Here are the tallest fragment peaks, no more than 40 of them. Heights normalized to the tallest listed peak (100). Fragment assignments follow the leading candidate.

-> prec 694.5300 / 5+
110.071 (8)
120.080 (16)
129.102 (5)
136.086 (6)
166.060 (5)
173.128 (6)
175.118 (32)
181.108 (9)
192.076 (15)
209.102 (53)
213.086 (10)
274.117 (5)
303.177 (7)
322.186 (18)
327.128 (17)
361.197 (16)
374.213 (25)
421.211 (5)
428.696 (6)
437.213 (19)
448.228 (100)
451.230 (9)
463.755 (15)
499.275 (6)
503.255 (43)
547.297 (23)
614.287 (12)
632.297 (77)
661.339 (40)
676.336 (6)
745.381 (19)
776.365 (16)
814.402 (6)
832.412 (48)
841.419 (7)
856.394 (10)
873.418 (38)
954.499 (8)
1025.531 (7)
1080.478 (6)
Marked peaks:
y1 +R: 175.118
y2 +W: 361.197
y3 +S: 448.228
y4 +V: 547.297
y5 +N: 661.339
y6 +D: 776.365
y7 +P: 873.418
y7²⁺: 437.213
y7-NH3: 856.394
y7-NH3²⁺: 428.696
AH-CO internal: 181.108
AH internal: 209.102
PD internal: 213.086
SW internal: 274.117
AHI internal: 322.186
PDN internal: 327.128
AHIE internal: 451.230
immonium H: 110.071
immonium F: 120.080
ID: (+42.01)-FEDDAIKKAHIEKDFIAFC(+57.02)SSTPDNVSWR 90%
Modifications: acetylation on the N-terminus and carbamidomethylation on C19
Molecular formula: C155H230N40O49S
Mass error: -9.2 ppm
Explained intensity: 57%
Bond coverage: 7 of 28
Protein match: Caspase-1 (CASP1, P29466)
Taxon: Homo sapiens
Observed mass: 3467.614 Da
Order not fixed by the main ion series: F1-T22

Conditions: Species of origin: Homo sapiens. Fragmentation was done with HCD.